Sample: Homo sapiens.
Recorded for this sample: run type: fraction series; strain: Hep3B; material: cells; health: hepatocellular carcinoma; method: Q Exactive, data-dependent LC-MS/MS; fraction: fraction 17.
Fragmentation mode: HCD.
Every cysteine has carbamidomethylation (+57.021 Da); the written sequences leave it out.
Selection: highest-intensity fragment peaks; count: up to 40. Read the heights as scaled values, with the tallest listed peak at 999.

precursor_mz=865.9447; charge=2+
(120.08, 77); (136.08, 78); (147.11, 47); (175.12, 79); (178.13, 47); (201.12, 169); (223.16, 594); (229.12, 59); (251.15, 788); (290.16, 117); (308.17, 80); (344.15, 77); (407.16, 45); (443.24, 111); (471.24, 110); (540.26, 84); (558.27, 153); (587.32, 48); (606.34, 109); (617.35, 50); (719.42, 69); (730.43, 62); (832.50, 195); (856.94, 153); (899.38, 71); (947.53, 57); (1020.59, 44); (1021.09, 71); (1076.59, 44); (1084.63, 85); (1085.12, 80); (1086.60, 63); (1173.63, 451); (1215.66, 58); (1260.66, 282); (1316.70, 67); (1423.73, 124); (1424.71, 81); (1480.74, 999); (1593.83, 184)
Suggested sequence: HLGYSPEDIIGNIFR, high
Formula: C79H119N21O23
Theoretical neutral mass: 1729.8788 Da
Bonds covered: 10 of 14
Protein match: Replication factor C subunit 2 (RFC2, P35250)
Protein's organism: Homo sapiens
Precursor neutral mass: 1729.875 Da
Order taken from the database: P6-E7, G11-F14
Matched peaks:
ion	m/z
y1	175.12
y5	606.34
y6	719.42
y7	832.50
y8	947.53
y10	1173.63
y10²⁺	587.32
y11	1260.66
y12	1423.73
y13	1480.74
y14	1593.83
b2	251.15
b3	308.17
b4	471.24
b5	558.27
b8	899.38
b3-H2O	290.16
b5-H2O	540.26
a2	223.16
a4	443.24
precursor-H2O²⁺	856.94
int(DI-CO)	201.12
int(DI)	229.12
immonium F	120.08
immonium Y	136.08